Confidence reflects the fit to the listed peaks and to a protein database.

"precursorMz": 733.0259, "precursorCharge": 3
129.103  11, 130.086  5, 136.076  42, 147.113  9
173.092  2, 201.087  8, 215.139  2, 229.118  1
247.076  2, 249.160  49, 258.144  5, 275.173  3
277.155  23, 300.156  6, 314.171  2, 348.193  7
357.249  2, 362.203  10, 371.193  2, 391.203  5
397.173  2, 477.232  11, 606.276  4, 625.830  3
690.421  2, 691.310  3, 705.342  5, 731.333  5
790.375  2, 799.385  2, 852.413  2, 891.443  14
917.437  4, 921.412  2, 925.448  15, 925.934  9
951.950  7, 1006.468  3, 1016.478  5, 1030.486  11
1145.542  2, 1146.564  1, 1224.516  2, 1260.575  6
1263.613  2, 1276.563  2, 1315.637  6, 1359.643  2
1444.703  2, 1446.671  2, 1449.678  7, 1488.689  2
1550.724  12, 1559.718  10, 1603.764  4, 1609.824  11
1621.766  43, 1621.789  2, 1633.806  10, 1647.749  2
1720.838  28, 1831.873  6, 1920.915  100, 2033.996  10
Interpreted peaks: y1 +K (147.113) | y2 +Q (275.173) | y3 +S (362.203) | y5 +ED (606.276) | y6 +V (705.342) | y8 +SV (891.443) | y9 +N(deam) (1006.468) | y11 +TR (1263.613) | y13 +GE (1449.678) | y14 +T (1550.724) | y15 +A (1621.766) | y17++ +EV (925.448) | y18 +A (1920.915) | y19 +L (2033.996) | b2 +YL (277.155) | b3 +A (348.193) | b4 +E (477.232) | b16 (1720.838) | y1-H2O (129.103) | y1-NH3 (130.086) | y2-NH3 (258.144) | y3-NH3++ (173.092) | y10-NH3 (1145.542) | y15-H2O (1603.764) | y17-H2O (1831.873) | y18-H2O++ (951.950) | b16-NH3++ (852.413) | a2 (249.160) | internal-AE (201.087) | internal-EV (229.118) | internal-AEV (300.156) | internal-LAE (314.171) | internal-AEVA (371.193) | immonium Y (136.076)
Best candidate: YLAEVATGETRN(deam)SVVEDSQK
Reliability: high, 99%
Modifications: deamidation on N12
Share of listed intensity explained: 80%
Bond coverage: 16 of 19
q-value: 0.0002

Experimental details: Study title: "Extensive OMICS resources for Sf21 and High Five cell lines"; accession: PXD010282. The study covers Spodoptera frugiperda and Trichoplusia ni. The sample: strain: High Five; material: cells; extract: tryptic peptides, high pH reversed-phase prefractionated; method: MaxQuant Andromeda peak list, HCD FTMS. Proteins were cut into peptides with trypsin. The software merged each recognised isotope cluster into one peak at charge 1.